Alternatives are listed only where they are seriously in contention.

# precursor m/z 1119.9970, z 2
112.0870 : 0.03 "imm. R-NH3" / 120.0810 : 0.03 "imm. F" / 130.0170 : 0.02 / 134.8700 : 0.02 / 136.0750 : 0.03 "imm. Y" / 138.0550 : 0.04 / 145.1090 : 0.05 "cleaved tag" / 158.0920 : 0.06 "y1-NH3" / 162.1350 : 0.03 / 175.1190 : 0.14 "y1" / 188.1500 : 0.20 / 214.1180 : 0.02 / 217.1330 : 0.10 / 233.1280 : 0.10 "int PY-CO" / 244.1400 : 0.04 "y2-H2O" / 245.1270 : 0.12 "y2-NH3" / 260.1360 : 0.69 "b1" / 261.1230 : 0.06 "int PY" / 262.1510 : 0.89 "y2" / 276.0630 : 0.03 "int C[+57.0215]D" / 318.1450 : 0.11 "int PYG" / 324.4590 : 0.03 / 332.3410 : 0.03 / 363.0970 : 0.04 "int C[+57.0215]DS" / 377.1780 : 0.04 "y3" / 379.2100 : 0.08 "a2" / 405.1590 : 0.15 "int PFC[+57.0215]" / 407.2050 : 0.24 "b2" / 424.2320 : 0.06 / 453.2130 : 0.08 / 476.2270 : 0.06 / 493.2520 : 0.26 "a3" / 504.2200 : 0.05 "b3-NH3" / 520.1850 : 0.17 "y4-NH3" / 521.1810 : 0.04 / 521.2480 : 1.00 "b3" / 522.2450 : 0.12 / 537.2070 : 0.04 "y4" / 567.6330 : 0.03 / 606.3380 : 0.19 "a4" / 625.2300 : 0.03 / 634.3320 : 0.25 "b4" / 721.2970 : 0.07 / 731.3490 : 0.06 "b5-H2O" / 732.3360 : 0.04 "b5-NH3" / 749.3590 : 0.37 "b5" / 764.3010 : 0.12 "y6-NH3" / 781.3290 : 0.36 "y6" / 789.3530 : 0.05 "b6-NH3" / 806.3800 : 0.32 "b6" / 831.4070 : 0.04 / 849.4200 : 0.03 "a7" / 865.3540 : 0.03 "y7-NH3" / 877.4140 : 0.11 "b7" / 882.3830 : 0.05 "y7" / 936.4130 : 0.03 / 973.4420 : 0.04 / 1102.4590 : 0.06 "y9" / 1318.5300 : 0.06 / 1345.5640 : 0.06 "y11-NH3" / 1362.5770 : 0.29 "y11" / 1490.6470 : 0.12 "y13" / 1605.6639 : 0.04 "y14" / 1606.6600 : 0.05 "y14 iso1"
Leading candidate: [+144.1021]-DFNLDGAPYGYTPFC[+57.0215]DSR (0.99)
Mods: an iTRAQ 4-plex tag on the N-terminus and carbamidomethylation on C15; Chemical formula: C97[13C]3H139N24[15N]O32S; Theoretical neutral mass: 2237.9810 Da; Error: -0.7 ppm; Cleavages seen: 14 of 17; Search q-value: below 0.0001; From protein: UDP-glucose:glycoprotein glucosyltransferase 1 (Uggt1, Q6P5E4); Location: 1372-1389; Protein's organism: Mus musculus; Observed mass: 2237.979 Da; Residues whose order the peaks leave open: P8-Y9, G10-Y11, P13-F14

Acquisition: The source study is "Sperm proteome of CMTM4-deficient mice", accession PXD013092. Organism: Mus musculus. Conditions of this sample: material: sperm; itraq mix: Cmtm4 knockout and wild type. Digest: trypsin. Instrument: Q Exactive.